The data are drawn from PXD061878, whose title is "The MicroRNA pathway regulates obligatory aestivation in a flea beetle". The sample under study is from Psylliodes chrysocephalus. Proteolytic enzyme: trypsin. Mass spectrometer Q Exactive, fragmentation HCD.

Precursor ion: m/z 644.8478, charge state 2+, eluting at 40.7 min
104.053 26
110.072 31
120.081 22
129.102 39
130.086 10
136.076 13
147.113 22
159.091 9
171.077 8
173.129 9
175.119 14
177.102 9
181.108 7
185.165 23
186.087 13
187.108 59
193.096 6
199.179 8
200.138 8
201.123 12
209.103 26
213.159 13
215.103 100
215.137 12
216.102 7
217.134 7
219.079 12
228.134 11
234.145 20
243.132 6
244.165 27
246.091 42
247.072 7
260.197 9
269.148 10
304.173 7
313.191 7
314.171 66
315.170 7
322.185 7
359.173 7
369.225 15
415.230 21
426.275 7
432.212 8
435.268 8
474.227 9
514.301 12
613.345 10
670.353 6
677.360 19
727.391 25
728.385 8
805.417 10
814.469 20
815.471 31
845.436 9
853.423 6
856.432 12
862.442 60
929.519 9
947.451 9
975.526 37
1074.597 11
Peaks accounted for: 129.102 (y1-H2O); 130.086 (y1-NH3); 136.076 (Imm-Y); 147.113 (y1); 185.165 (int. VL-CO); 186.087 (int. GQ); 187.108 (a2); 213.159 (int. VL); 215.103 (b2); 244.165 (y2); 314.171 (b3); 415.230 (y4); 514.301 (y5); 677.360 (y6); 805.417 (y7); 862.442 (y8); 975.526 (y9); 1074.597 (y10)
Best hit: DVVLGQYVGNPK
Match probability: 0.99
Modified residues: none; Monoisotopic mass: 1287.6823 Da; Intensity explained: 50%; Cleavages seen: 9 of 11; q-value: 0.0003; Organism: Psylliodes chrysocephalus; Stretches of unproven order: D1-V2, G9-N10